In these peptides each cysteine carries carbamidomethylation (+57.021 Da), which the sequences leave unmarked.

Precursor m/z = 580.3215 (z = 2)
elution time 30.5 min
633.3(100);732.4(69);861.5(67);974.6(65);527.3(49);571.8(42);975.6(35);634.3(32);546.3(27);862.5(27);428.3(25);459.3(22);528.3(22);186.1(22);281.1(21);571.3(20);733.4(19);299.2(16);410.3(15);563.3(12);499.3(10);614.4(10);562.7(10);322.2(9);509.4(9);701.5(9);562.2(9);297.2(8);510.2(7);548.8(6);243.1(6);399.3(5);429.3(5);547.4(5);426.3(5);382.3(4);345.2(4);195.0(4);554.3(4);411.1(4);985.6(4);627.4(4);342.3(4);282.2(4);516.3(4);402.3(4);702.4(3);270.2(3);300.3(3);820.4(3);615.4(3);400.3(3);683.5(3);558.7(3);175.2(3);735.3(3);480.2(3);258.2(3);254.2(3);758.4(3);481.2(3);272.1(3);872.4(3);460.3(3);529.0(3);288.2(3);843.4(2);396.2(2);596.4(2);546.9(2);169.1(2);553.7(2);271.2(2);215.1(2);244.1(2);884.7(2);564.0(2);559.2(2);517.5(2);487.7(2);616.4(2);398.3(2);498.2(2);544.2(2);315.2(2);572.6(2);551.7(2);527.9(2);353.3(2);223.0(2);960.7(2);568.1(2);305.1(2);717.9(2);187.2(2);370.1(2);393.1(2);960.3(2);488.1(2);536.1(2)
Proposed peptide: GKLEVSSGNLR
How sure: 99%
PTMs: none
Chemical formula: C48H86N16O17
Monoisotopic mass: 1158.6357 Da
Protein match: Uncharacterized protein (AB1Y20_005542, A0AB34J629)
Protein's organism: Prymnesium parvum
Observed mass: 1158.628 Da
Order not shown by the fragments: G1-K2
Marked peaks: 169.1 [b2-NH3], 175.2 [y1], 186.1 [b2], 270.2 [y2-H2O], 281.1 [b3-H2O], 288.2 [y2], 299.2 [b3], 402.3 [y3], 410.3 [b4-H2O], 411.1 [b4-H2O M+1], 428.3 [b4], 429.3 [b4 M+1], 459.3 [y4], 460.3 [y4 M+1], 499.3 [a5], 509.4 [b5-H2O], 527.3 [b5], 546.3 [y5], 571.3 [parent-H2O^2], 596.4 [b6-H2O], 614.4 [b6], 633.3 [y6], 634.3 [y6 M+1], 683.5 [b7-H2O], 701.5 [b7], 702.4 [b7 M+1], 732.4 [y7], 733.4 [y7 M+1], 758.4 [b8], 861.5 [y8], 862.5 [y8 M+1], 974.6 [y9], 975.6 [y9 M+1], 985.6 [b10]

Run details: The biological material was derived from Prymnesium parvum. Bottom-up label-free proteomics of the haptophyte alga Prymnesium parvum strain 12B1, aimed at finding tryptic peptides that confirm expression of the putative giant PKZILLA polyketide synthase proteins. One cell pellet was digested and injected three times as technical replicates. Sample details: strain: 12B1; material: lyophilized cell pellet; extract: tryptic peptides (urea/SDS lysate). The digestion used trypsin. The spectra come from Orbitrap Fusion, and fragmentation was by CID. Low-resolution MS/MS; allow 0.5 m/z on fragment masses.